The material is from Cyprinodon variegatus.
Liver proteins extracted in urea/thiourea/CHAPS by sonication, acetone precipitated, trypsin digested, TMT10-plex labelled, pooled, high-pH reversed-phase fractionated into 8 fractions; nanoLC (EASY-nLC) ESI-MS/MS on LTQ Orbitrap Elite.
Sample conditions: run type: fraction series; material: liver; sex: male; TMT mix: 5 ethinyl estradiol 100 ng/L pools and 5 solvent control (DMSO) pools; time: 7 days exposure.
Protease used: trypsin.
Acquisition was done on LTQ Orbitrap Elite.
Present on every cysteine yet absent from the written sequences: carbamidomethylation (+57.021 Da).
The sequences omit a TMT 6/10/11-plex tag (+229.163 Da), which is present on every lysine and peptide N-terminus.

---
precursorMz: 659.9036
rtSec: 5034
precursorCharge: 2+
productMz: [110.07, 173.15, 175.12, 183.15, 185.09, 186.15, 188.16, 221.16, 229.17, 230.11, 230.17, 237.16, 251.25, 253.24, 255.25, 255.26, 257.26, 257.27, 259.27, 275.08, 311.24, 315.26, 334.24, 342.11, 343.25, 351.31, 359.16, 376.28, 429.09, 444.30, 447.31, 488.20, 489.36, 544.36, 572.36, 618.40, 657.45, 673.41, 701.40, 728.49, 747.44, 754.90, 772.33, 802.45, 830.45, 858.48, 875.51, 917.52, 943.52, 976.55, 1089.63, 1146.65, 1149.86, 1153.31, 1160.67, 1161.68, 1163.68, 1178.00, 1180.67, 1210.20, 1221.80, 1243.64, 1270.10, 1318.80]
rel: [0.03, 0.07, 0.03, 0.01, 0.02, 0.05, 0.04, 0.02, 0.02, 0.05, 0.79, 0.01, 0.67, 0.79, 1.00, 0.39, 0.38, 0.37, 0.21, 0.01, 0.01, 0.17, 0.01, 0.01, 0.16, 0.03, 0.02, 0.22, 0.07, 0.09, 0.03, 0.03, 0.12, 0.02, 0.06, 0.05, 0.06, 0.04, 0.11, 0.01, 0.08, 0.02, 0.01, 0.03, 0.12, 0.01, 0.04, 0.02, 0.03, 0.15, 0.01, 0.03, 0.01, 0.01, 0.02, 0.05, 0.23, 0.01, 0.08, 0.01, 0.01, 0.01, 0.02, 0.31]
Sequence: ITQEEIK
How sure: high, 99%
Close rivals: none
Formula: C53[13C]8H105N11[15N]2O18; Intensity explained: 34%; Backbone bonds with an ion: 6 of 6; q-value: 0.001; Protein: Histone deacetylase complex subunit SAP18 (A0A3Q2DWD0); Taxon: Cyprinodon variegatus; Order taken from the database: none
Peak identities: {"y1": 376.28, "y2": 489.36, "y3": 618.40, "y4": 747.44, "y5": 875.51, "y6": 976.55, "b1": 343.25, "b2": 444.30, "b3": 572.36, "b4": 701.40, "b5": 830.45, "b6": 943.52, "y5-NH3": 858.48, "a1": 315.26, "a3": 544.36, "a4": 673.41, "a5": 802.45, "precursor": 1318.80, "whole tag": 230.17}